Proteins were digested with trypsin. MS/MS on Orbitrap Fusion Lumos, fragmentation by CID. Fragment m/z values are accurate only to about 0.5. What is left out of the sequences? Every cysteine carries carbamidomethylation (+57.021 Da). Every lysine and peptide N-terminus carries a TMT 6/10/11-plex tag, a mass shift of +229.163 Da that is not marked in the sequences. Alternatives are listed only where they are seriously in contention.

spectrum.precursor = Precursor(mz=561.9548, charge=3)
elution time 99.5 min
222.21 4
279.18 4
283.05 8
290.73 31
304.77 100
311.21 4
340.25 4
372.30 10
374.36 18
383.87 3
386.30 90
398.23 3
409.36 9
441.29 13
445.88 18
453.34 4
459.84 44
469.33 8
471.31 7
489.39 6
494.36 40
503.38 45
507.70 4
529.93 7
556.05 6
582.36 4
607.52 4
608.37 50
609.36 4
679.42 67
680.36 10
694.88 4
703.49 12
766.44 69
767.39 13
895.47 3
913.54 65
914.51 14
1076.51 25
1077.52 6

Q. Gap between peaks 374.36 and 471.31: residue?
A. They sit 96.95 apart, and that matches proline (P) (residue mass 97.05).

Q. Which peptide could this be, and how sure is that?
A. {"GSPHYFSPFRPY": "99%"}

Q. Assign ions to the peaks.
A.
y2	279.18
b4++	304.77
y5++	340.25
b2	374.36
y6++	383.87
b5++	386.30
b3-H2O	453.34
b6++	459.84
b3	471.31
b7-H2O++	494.36
b7++	503.38
y8-H2O++	529.93
parent-H2O+++	556.05
y4	582.36
y9++	607.52
b4	608.37
b4 isotope	609.36
y5	679.42
y5 isotope	680.36
b10++	703.49
y6	766.44
y6 isotope	767.39
y7-H2O	895.47
y7	913.54
y7 isotope	914.51
y8	1076.51
y8 isotope	1077.52

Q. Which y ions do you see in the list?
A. y2, y4, y5, y6, y7, y8 and y9.

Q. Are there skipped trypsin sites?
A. Missed cleavages: none.

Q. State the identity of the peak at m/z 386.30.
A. m/z 386.30 is b5++: the first 5 residues (GSPHY), charge 2+.

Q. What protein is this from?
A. Serine/arginine-rich splicing factor 9 (SRSF9, Q13242), residues 210 to 221.